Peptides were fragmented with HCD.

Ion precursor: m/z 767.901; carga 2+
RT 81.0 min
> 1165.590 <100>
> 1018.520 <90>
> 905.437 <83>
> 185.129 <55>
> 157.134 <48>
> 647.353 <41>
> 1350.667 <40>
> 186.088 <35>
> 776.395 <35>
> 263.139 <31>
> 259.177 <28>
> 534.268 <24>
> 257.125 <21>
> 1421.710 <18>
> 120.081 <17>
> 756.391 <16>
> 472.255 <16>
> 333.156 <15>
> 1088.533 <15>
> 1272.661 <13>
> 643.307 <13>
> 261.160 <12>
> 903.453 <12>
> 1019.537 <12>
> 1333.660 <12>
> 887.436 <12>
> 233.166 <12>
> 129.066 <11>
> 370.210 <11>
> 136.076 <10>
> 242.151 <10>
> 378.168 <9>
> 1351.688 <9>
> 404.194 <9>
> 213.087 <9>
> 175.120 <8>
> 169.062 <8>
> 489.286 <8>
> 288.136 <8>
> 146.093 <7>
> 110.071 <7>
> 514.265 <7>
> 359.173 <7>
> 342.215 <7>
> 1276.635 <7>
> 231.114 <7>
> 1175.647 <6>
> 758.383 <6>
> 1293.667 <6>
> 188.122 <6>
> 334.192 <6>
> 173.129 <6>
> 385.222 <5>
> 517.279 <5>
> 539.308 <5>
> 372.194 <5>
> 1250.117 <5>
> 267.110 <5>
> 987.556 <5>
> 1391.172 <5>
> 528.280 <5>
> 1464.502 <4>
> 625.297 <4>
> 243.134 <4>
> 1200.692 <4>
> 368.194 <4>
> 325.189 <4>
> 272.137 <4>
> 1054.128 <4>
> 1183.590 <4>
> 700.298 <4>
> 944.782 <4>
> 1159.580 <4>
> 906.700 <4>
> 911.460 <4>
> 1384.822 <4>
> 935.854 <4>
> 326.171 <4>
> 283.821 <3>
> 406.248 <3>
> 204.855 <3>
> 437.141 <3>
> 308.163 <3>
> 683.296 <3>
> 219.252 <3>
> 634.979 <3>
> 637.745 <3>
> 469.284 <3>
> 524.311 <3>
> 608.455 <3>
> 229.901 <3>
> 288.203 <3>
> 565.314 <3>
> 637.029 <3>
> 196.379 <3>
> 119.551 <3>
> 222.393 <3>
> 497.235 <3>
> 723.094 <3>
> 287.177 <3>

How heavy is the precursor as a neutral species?
Applying (m/z − 1.00728) × 2 yields 1533.787 Da.

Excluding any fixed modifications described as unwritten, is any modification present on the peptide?
Yes, the peptide bears deamidation on N11.

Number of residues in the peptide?
A total of 13 residues.

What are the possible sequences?
LAGQFLEELRN[Deamidated]PF [firm]

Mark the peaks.
1165.590 (y9) | 1018.520 (y8) | 905.437 (y7) | 185.129 (b2) | 157.134 (a2) | 647.353 (y5) | 1350.667 (y11) | 186.088 (internal-GQ) | 776.395 (y6) | 263.139 (y2) | 534.268 (y4) | 257.125 (internal-AGQ) | 1421.710 (y12) | 120.081 (imm. F) | 333.156 (internal-GQF) | 1272.661 (b11) | 261.160 (internal-FL) | 233.166 (internal-FL-28) | 129.066 (internal-AG) | 370.210 (b4) | 242.151 (b3) | 378.168 (y3) | 404.194 (internal-AGQF) | 213.087 (internal-N[Deamidated]P) | 489.286 (a5) | 514.265 (internal-ELRN[Deamidated]) | 342.215 (a4) | 1276.635 (y10-17) | 758.383 (y6-18) | 385.222 (internal-LRN[Deamidated]) | 517.279 (b5) | 528.280 (internal-EELR) | 243.134 (internal-LE) | 272.137 (internal-RN[Deamidated])

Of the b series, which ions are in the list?
b2, b3, b4, b5 and b11.

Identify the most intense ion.
m/z 1165.590 is y9: the last 9 residues (FLEELRNPF), charge 1+.

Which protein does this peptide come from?
Myelin-oligodendrocyte glycoprotein (MOG, Q16653), residues 235 to 247.